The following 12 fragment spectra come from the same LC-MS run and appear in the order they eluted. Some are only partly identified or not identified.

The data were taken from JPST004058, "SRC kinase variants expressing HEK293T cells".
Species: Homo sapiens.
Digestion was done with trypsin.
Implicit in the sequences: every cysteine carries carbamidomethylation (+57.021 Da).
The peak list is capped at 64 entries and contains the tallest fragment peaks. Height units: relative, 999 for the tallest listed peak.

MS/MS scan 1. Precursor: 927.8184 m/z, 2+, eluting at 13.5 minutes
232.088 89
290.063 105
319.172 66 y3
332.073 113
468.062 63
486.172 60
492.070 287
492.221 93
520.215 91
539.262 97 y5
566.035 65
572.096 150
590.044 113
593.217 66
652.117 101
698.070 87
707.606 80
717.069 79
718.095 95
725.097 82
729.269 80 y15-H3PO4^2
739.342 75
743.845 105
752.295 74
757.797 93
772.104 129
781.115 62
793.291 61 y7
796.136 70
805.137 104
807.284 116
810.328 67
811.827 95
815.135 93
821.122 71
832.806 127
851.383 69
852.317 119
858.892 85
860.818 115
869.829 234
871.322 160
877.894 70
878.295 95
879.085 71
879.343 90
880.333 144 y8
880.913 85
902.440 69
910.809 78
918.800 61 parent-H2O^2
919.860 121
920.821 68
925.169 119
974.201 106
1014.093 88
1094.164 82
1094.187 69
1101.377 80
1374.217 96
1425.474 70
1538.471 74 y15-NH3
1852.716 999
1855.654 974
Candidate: NQGGY(ph)GGSSSSSS(ph)YGSGR - unlikely / NQGGYGGS(ph)SSSSS(ph)YGSGR - unlikely / NQGGYGGS(ph)SSSSSY(ph)GSGR - unlikely / NQGGY(ph)GGSSSSS(ph)SYGSGR - unlikely
Too few site-determining ions to place the modification firmly.
Measured neutral mass: 1853.622 Da

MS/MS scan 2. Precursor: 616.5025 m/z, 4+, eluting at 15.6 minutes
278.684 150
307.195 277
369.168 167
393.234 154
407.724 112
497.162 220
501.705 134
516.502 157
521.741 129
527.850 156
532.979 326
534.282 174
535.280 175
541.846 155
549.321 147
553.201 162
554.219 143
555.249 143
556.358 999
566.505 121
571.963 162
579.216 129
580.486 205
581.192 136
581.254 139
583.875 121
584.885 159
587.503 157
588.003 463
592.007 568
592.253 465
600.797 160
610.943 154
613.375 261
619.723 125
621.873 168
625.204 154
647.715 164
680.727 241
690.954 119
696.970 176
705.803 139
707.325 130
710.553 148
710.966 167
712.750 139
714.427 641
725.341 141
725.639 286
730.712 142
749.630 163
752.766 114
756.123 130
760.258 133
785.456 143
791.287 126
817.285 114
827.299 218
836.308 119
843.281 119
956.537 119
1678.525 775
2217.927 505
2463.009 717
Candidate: unassigned
Measured neutral mass: 2461.981 Da

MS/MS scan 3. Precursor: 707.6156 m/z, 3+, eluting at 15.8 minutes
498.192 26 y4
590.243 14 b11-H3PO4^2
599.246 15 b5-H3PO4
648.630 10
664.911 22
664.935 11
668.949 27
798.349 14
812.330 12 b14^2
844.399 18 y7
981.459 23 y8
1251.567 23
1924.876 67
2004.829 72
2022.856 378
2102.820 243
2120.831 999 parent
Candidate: EREDS(ph)GDAEAHAFKS(ph)PSK - possible / EREDS(ph)GDAEAHAFKSPS(ph)K - unlikely
Too few site-determining ions to place the modification firmly.
Measured neutral mass: 2119.825 Da

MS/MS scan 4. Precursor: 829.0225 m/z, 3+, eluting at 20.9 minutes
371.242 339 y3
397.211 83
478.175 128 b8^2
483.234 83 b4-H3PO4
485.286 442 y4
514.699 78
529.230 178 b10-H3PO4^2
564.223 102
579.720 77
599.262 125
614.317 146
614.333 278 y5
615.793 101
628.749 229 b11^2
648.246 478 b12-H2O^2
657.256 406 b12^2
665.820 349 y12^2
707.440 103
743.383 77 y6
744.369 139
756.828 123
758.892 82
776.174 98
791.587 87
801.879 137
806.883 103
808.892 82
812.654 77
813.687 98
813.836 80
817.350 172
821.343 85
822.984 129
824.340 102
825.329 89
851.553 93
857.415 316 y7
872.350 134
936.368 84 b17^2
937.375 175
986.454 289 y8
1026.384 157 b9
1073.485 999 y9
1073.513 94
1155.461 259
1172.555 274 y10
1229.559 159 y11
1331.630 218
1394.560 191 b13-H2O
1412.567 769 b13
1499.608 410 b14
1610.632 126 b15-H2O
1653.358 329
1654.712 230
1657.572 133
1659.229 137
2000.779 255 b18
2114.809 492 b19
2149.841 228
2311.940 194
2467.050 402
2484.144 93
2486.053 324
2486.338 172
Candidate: S(ph)REQSSEAAETGVSENEENPVR - likely / SREQS(ph)SEAAETGVSENEENPVR - unlikely / SREQSS(ph)EAAETGVSENEENPVR - unlikely
Too few site-determining ions to place the modification firmly.
Measured neutral mass: 2484.046 Da

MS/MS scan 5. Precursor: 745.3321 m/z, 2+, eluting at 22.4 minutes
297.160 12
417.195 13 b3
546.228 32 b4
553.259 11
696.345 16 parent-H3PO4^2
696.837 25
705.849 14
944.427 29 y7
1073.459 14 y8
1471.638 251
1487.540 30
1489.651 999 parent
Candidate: ERMEPTY(ph)QLSR - possible / ERMEPTYQLS(ph)R - unlikely / ERMEPT(ph)YQLSR - unlikely
Too few site-determining ions to place the modification firmly.
Measured neutral mass: 1488.650 Da

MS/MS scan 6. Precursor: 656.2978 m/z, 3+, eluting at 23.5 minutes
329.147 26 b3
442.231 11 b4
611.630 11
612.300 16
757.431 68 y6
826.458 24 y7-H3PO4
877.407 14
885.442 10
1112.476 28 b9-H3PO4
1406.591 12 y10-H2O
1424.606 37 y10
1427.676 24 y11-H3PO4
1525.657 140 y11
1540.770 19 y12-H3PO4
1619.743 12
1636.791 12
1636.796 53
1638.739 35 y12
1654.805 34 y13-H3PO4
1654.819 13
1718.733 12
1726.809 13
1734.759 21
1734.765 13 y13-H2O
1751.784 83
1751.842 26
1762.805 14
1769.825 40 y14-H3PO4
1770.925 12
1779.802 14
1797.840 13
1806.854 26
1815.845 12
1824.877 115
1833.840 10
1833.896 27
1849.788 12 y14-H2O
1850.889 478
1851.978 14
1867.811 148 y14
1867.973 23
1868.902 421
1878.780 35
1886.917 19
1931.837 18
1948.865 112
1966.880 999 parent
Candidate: VDNLTY(ph)RTS(ph)PDTLRR - likely / VDNLTYRT(ph)S(ph)PDTLRR - unlikely / VDNLT(ph)YRTS(ph)PDTLRR - unlikely
Too few site-determining ions to place the modification firmly.
Measured neutral mass: 1965.872 Da

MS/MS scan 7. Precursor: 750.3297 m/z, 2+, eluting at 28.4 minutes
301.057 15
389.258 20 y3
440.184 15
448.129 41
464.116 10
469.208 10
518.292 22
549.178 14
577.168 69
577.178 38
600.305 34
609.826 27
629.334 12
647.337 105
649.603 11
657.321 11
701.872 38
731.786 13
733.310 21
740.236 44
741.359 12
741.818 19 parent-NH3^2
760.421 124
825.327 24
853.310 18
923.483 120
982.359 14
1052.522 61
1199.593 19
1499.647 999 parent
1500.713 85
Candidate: LQYNHS(ph)GACNKK - unlikely / LQY(ph)NHSGACNKK - unlikely
Too few site-determining ions to place the modification firmly.
Measured neutral mass: 1498.645 Da

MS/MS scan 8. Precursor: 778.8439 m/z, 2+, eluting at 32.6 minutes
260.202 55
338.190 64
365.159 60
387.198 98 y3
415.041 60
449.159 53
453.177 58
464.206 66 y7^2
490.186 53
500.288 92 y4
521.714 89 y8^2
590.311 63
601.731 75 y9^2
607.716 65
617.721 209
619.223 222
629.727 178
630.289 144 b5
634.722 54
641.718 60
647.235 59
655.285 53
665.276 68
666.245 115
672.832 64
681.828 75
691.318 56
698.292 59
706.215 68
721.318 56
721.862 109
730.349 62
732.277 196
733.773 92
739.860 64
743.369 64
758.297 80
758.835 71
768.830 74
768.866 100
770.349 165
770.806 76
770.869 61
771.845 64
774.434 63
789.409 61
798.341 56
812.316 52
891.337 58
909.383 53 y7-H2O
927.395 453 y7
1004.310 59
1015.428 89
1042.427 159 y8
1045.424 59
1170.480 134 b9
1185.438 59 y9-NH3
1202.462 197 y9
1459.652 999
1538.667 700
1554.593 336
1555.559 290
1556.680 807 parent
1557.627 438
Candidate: QLICDPSY(ph)IPDR - probable
Molecular formula: C64H102N17O24PS; Calculated monoisotopic mass: 1555.6742 Da; Precursor mass error: -0.6 ppm; Bond coverage: 5 of 11; Measured neutral mass: 1555.673 Da

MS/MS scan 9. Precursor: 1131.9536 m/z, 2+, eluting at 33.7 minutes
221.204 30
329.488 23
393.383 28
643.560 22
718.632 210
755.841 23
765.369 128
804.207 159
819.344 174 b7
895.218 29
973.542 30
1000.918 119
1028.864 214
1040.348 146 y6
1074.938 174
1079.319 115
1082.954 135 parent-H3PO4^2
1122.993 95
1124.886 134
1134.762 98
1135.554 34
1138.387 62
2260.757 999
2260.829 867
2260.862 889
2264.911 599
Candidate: AAEVWM(ox)DEFKELY(ph)Y(ph)HR - possible
Measured neutral mass: 2261.893 Da

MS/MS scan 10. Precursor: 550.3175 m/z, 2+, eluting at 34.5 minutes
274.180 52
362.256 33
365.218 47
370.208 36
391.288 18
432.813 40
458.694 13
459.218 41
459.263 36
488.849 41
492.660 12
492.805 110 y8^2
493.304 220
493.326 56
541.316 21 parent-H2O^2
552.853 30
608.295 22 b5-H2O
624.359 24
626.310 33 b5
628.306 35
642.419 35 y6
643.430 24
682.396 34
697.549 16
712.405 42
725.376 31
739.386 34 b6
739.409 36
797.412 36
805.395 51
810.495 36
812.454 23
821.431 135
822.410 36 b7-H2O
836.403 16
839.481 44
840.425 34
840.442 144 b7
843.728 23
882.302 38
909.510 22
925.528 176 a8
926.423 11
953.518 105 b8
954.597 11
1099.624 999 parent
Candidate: DWRPAITIK - probable
Molecular formula: C51H82N14O13; Calculated monoisotopic mass: 1098.6186 Da; Precursor mass error: +1.7 ppm; Bond coverage: 6 of 8; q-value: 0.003; Measured neutral mass: 1098.620 Da

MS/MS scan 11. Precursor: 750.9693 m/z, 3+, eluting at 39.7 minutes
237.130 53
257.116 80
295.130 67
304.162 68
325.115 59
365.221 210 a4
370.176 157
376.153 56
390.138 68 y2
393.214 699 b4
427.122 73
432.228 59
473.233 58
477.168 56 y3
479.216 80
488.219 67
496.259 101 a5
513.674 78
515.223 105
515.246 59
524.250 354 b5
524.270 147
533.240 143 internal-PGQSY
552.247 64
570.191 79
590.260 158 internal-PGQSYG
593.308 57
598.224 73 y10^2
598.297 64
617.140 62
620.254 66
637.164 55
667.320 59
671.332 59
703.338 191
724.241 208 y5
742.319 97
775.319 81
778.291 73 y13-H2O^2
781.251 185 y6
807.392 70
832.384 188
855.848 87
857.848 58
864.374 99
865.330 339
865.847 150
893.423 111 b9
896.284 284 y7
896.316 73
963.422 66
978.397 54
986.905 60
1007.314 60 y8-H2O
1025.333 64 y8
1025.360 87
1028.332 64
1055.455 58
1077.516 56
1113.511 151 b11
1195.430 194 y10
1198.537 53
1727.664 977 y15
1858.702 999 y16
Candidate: (pyro)-QPAIMPGQSYGLEDGSCSY(ph)K - probable
Molecular formula: C93H140N23O36PS2; Calculated monoisotopic mass: 2249.9010 Da; Precursor mass error: -6.6 ppm; Bond coverage: 11 of 19; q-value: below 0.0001; Measured neutral mass: 2249.886 Da

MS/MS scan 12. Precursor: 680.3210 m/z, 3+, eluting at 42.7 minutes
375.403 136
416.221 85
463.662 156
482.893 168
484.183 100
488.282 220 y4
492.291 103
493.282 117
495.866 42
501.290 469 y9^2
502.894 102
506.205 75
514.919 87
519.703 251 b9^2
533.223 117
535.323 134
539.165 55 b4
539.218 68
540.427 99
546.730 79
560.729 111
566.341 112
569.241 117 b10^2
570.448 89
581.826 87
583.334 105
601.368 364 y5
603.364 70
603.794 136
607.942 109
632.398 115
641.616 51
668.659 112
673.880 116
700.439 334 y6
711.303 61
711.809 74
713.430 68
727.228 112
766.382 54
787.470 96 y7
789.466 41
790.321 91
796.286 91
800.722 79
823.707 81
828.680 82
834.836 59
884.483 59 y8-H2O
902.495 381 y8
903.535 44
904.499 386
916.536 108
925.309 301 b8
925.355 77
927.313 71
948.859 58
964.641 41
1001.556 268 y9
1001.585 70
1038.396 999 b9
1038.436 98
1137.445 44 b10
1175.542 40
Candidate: GHY(ph)TEGAELVDSVLDVVR - probable
Molecular formula: C85H136N23O33P; Calculated monoisotopic mass: 2037.9409 Da; Precursor mass error: +0.2 ppm; Bond coverage: 8 of 17; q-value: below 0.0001; Measured neutral mass: 2037.941 Da